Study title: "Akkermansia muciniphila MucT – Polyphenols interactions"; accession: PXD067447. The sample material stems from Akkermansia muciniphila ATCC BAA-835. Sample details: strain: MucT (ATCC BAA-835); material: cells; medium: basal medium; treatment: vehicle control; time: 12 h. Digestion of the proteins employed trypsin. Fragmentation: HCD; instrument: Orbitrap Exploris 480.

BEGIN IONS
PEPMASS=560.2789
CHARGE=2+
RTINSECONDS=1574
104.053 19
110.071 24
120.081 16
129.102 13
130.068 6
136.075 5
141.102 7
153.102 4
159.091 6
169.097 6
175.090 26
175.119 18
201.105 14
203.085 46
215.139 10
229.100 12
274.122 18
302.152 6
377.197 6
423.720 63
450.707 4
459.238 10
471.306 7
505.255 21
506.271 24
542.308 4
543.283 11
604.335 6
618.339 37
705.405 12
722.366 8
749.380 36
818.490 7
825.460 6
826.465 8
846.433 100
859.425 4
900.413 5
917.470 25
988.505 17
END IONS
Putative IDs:
1. MAAPMIQMAR, probability 0.99
Formula: C46H82N14O12S3
Mass error: +3.0 ppm
Explained intensity: 71%
Backbone bonds with an ion: 8 of 9
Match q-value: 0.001
Protein match: Uncharacterized protein (Amuc_0513, B2UNY1)
Residues: 519-528
Order not shown by the fragments: M8-A9
Peak assignments: 175.119 y1, 377.197 y3, 505.255 y4, 618.339 y5, 749.380 y6, 846.433 y7, 423.720 y7++, 917.470 y8, 459.238 y8++, 988.505 y9, 203.085 b2, 274.122 b3, 175.090 a2, 141.102 internal-AP-CO, 169.097 internal-AP, 201.105 internal-PM-CO, 229.100 internal-PM, 104.053 imm M